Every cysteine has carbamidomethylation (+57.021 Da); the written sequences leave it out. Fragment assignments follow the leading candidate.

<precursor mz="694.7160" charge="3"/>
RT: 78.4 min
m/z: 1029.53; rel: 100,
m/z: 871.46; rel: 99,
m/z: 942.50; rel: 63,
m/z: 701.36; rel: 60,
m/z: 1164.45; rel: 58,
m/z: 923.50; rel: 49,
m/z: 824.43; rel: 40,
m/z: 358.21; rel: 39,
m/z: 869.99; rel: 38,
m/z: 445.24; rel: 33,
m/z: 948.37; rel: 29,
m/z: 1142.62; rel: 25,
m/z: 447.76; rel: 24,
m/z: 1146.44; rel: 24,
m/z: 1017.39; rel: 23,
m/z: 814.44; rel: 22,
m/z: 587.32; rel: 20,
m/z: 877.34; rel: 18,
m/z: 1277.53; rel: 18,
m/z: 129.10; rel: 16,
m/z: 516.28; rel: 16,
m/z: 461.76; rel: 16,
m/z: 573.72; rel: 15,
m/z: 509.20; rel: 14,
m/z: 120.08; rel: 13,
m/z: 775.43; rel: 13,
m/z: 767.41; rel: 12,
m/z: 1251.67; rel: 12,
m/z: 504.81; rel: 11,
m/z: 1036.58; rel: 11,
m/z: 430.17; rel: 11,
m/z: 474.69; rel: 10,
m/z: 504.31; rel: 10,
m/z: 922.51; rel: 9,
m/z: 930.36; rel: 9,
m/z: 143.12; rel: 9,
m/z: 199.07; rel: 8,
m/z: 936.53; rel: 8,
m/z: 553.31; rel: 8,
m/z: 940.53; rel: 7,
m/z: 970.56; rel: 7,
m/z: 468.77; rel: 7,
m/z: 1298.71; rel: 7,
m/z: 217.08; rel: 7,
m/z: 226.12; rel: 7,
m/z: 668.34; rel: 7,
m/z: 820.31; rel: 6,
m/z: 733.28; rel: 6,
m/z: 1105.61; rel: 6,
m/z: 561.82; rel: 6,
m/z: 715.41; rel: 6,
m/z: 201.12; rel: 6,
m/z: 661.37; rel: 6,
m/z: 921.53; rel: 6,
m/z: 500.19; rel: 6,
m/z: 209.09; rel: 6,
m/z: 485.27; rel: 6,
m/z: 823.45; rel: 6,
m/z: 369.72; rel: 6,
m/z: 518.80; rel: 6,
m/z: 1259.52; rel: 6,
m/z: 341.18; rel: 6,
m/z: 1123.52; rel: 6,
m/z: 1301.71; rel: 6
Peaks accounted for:
  358.21 y3 +PNK
  445.24 y4 +S
  516.28 y5 +A
  587.32 y6 +A
  701.36 y7 +N
  814.44 y8 +I
  871.46 y9 +G
  942.50 y10 +A
  1029.53 y11 +S
  1142.62 y12 +L
  1298.71 y14 +GV
  226.12 b2 +QP
  940.53 b9
  129.10 y1-18
  341.18 y3-17
  209.09 b2-17
  668.34 b6-17
  767.41 b7-17
  823.45 b8-18
  824.43 b8-17
  922.51 b9-18
  923.50 b9-17
  461.76 b9-18^2
  1036.58 b10-17
  518.80 b10-17^2
  561.82 b11-18^2
  1251.67 b13-17
  201.12 internal LS
  120.08 imm(F)
ID: QPSKPFVGVLSAGINAASPNK
Match probability: 99%
Modified residues: none | Explained intensity: 61% | Cleavages seen: 12 of 20 | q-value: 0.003 | From protein: Maltose/maltodextrin-binding periplasmic protein (malE, P0AEX9) | Precursor neutral mass: 2081.126 Da

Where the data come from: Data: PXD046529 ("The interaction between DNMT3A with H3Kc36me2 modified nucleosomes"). This one is from Homo sapiens. Proteolysis was carried out with trypsin. Measurements were performed with Orbitrap Fusion Lumos as the instrument.